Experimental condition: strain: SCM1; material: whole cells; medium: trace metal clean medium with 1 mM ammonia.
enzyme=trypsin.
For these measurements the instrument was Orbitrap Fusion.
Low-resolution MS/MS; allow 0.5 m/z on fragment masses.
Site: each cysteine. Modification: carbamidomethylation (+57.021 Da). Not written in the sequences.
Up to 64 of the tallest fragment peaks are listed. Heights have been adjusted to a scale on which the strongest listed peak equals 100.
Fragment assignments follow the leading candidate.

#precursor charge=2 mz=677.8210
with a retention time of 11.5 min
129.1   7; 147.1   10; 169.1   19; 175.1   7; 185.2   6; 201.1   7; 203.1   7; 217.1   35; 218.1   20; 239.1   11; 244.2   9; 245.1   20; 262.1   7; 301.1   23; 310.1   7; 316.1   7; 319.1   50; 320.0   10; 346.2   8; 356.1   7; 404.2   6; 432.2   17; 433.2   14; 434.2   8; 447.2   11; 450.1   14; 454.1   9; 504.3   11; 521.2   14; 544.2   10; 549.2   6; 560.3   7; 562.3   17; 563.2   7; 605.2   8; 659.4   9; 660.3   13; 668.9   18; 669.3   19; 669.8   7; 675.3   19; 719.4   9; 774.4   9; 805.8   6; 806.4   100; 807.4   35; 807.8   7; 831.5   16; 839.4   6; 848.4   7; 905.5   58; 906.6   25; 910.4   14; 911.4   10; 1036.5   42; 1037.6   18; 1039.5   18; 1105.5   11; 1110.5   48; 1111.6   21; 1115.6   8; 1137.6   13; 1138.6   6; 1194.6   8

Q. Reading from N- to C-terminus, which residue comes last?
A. K, lysine.

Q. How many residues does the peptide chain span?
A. Residue count: 12.

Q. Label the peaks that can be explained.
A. 147.1 y1, 218.1 y2, 346.2 y3, 447.2 y4, 839.4 y7, 910.4 y8, 1039.5 y9, 1110.5 y10, 245.1 b2, 316.1 b3, 1137.6 b10, 129.1 y1-H2O, 201.1 y2-NH3, 217.1 a2, 668.9 prec-H2O++, 911.4 y8 13C, 1111.6 y10 13C, 1138.6 b10 13C

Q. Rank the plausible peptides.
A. LMAEANDYTQAK
Certainty: very high

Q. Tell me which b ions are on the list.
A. b2, b3 and b10.

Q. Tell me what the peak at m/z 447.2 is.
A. The ion y4 accounts for m/z 447.2: the last 4 residues (TQAK), charge 1+.